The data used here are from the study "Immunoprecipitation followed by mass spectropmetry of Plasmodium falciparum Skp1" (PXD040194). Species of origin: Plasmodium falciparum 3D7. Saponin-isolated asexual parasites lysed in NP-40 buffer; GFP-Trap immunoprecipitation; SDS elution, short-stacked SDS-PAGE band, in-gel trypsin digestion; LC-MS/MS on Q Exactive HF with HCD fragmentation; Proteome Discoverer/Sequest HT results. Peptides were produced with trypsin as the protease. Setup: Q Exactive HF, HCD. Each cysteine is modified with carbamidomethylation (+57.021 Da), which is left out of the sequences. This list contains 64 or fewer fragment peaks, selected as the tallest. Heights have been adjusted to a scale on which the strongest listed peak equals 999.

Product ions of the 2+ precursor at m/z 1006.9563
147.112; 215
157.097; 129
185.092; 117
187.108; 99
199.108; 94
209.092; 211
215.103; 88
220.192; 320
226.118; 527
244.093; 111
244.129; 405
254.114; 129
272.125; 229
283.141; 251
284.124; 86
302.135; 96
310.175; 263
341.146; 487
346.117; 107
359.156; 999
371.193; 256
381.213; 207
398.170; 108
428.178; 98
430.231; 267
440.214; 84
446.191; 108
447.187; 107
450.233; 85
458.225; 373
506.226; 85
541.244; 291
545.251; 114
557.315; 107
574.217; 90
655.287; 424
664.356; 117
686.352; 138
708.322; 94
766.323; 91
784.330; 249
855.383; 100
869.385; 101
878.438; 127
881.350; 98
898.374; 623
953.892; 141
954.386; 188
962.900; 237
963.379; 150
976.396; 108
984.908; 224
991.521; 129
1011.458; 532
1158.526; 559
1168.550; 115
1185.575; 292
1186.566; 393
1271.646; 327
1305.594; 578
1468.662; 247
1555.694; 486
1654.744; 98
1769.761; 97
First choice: DKDVSYFFLNENCAYK, high, 99%
Calculated mass: 2011.8986 Da
Mass error: -0.3 ppm
Intensity explained: 64%
Protein's organism: Plasmodium falciparum
Precursor neutral mass: 2011.898 Da
Stretches of unproven order: D1-K2
Peak annotations: {"y1": 147.112, "y2": 310.175, "y3": 381.213, "y4": 541.244, "y5": 655.287, "y6": 784.330, "y7": 898.374, "y8": 1011.458, "y8++": 506.226, "y9": 1158.526, "y10": 1305.594, "y11": 1468.662, "y12": 1555.694, "y13": 1654.744, "b2": 244.129, "b3": 359.156, "b4": 458.225, "b5": 545.251, "b6": 708.322, "b7": 855.383, "y6-H2O": 766.323, "y7-NH3": 881.350, "b2-H2O": 226.118, "b3-H2O": 341.146, "b4-H2O": 440.214, "a4": 430.231, "internal VS": 187.108, "internal DV": 215.103, "internal NE": 244.093, "internal DVS-H2O": 284.124, "internal DVS": 302.135, "internal NCA": 346.117, "internal SYF": 398.170}